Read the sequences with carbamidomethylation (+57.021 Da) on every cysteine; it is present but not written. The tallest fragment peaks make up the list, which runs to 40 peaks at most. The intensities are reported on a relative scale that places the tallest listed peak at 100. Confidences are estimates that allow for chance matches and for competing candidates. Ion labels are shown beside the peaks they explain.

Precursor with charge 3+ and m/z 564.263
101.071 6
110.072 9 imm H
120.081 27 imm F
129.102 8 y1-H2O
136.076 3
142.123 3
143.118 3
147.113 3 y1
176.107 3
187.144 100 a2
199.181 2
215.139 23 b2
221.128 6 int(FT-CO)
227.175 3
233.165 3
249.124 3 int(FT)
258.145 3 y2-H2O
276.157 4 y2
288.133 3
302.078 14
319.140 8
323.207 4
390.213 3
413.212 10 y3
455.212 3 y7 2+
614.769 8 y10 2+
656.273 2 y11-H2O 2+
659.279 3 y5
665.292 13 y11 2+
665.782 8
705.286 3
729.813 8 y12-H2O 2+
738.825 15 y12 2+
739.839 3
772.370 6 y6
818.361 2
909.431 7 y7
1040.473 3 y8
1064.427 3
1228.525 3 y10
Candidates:
1. TLFTGMMHLMDHEK, probability 99%
PTMs: none
Molecular formula: C73H115N19O21S3
Monoisotopic mass: 1689.7677 Da
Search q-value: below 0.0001
Observed mass: 1689.767 Da

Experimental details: The sample derives from Arabidopsis thaliana. Experimental condition: strain: Columbia-0; genotype: wild type. Proteins were cut into peptides with trypsin. Data were collected with HCD fragmentation on Q Exactive HF.